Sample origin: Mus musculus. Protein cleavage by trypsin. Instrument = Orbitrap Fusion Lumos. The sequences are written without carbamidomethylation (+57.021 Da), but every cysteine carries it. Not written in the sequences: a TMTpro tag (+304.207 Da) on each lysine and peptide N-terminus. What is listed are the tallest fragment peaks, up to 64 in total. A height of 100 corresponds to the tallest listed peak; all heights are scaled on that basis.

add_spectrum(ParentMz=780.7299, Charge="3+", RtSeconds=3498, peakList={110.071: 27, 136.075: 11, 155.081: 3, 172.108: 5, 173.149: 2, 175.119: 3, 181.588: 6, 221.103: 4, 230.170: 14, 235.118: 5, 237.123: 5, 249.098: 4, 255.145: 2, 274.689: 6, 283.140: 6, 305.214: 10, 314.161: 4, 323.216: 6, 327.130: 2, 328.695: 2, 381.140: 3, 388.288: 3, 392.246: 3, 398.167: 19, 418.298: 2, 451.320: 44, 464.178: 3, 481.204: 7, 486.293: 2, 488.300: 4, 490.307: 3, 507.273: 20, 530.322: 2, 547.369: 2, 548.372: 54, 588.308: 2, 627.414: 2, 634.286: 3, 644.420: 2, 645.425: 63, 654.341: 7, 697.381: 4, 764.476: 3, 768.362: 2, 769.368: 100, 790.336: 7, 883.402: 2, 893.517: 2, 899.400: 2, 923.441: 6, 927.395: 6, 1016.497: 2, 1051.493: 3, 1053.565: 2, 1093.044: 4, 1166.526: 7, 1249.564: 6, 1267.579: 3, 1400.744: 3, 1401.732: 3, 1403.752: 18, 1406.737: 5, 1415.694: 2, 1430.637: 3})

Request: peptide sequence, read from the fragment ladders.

Neutral mass 2339.168 Da (precursor m/z 780.7299, 3+).

y ions in order from the C-terminus, measured from water plus a proton (19.018):
y1 451.320: +432.302 = K(+304.21)
y2 548.372: +97.052 = P
y3 645.425: +97.053 = P
Subtract the last y ion from the whole peptide (MH+): 1694.75 = a gap, not read here

The b-ion series, read from the N-terminus, with a start of 1.007 (one proton):
b1 392.246: +391.239 = S with the terminal +304.21
b2 507.273: +115.027 = D
b3 654.341: +147.068 = F
b4 769.368: +115.027 = D
b6 923.441: +154.073 = a gap that could be G + P
b7 1051.493: +128.052 = Q
b8 1166.526: +115.033 = D
b9 1267.579: +101.053 = T
b10 1430.637: +163.058 = Y

Across the two ladders, b 1430.637 to the complement of y 645.425: 265.12 = a gap that could be H + Q

These steps get as far as SDFD(154.073 Da)QDTY(265.12 Da)PPK, leaving the gaps open.

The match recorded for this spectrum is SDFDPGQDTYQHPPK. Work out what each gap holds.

154.073 = PG (calculated 154.074)
265.12 = QH (calculated 265.117)
Total: 2339.168 Da calculated, 2339.168 Da from the precursor.

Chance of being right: 0.99
Peak assignments: H immonium = 110.071 | Y immonium = 136.075 | int(PG) = 155.081 | int(HP) = 235.118 | y2(2+) = 274.689 | int(PGQ) = 283.140 | intact tag = 305.214 | y3(2+) = 323.216 | b1 = 392.246 | int(DPGQ) = 398.167 | y1 = 451.320 | b2 = 507.273 | y2 = 548.372 | y3-H2O = 627.414 | y3 = 645.425 | b3 = 654.341 | y4-H2O = 764.476 | b4 = 769.368 | y5-NH3 = 893.517 | b6 = 923.441 | b7 = 1051.493 | b8 = 1166.526 | b9-H2O = 1249.564 | b9 = 1267.579 | b10 = 1430.637